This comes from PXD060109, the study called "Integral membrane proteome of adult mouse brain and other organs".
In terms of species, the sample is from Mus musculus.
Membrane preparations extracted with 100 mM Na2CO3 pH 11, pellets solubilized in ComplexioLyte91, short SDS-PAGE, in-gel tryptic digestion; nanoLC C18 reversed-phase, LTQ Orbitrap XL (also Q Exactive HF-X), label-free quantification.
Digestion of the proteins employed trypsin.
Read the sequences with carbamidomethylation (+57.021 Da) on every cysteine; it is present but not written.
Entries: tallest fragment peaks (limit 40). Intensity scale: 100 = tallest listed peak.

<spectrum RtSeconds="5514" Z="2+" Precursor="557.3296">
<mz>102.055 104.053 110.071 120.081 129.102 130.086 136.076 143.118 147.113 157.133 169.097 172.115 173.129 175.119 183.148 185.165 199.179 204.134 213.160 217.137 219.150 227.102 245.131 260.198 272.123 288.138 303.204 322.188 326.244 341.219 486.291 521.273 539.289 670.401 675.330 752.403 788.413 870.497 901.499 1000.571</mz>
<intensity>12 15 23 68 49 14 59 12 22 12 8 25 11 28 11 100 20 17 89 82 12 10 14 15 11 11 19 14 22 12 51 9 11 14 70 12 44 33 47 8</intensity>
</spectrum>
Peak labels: imm. E = 102.055, y(1)-18 = 129.102, y(1)-17 = 130.086, y(1) = 147.113, a(2) = 185.165, y(2) = 204.134, b(2) = 213.160, y(3) = 303.204, b(3) = 326.244, y(7) = 675.330, y(8) = 788.413, y(9) = 901.499, y(10) = 1000.571
Possible peptides:
1. LVLLGES(+27.99)AVGK [85%]
Chemical formula: C50H88N12O16 | Mass error: +0.5 ppm | Backbone bonds with an ion: 7 of 10 | Residues the ladder does not order: G5-A8